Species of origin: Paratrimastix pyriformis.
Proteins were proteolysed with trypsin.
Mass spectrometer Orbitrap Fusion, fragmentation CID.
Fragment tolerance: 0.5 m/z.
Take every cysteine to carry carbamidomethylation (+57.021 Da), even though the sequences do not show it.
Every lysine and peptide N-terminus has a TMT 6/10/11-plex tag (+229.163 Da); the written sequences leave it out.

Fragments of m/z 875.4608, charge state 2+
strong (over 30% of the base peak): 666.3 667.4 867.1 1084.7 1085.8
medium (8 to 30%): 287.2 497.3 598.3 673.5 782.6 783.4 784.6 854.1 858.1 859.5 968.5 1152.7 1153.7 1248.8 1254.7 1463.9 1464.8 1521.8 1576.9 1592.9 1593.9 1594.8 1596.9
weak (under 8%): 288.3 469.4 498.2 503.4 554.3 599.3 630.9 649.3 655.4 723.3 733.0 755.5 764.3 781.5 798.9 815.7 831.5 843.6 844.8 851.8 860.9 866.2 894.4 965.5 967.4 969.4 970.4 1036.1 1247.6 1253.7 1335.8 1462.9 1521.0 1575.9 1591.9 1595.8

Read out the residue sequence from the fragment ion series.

The neutral mass is 1748.907 Da for the 2+ precursor at m/z 875.4608.

Starting from water plus a proton (19.018), the y series reads from the C-terminus:
y ion 503.4: +484.4 = an open gap
y ion 666.3: +162.9 = Y
y ion 781.5: +115.2 = D
y ion 967.4: +185.9 = W
y ion 1152.7: +185.3 = possibly A + N, or G + Q
y ion 1253.7: +101.0 = T
y ion 1463.9: +210.2 = possibly L/I + P
MH+ exceeds the last y ion by 286.0, corresponding to G with the terminal +229.16

b series, read from the N-terminus, starting from a proton (1.007):
b1 287.2: +286.2 = G with the terminal +229.16
b3 497.3: +210.1 = possibly L/I + P
b4 598.3: +101.0 = T
b5 655.4: +57.1 = G
b6 783.4: +128.0 = Q
b8 1084.7: +301.3 = possibly D + W
b9 1247.6: +162.9 = Y
b11 1462.9: +215.3 = possibly N + T, or Q + S
b12 1575.9: +113.0 = L/I
MH+ less water exceeds the last b ion by 156.0, corresponding to R

Sequence with mass gaps: G(210.1 Da)TGQWDY(215.3 Da)LR. Leu and Ile weigh the same, so both are written L.

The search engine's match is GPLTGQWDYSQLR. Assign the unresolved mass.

PL accounts for the 210.1 gap (calc. 210.137).
SQ accounts for the 215.3 gap (calc. 215.091).
Calculated mass 1748.905 Da; observed 1748.907 Da.

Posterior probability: 99%
Fragment ions: [(503.4, "y4"), (666.3, "y5"), (781.5, "y6"), (967.4, "y7"), (1152.7, "y9"), (1253.7, "y10"), (1463.9, "y12"), (287.2, "b1"), (497.3, "b3"), (598.3, "b4"), (655.4, "b5"), (783.4, "b6"), (1084.7, "b8"), (1247.6, "b9"), (1462.9, "b11"), (1575.9, "b12"), (649.3, "y5-NH3"), (764.3, "y6-NH3"), (469.4, "a3"), (755.5, "a6"), (498.2, "b3 iso1"), (784.6, "b6 iso1")]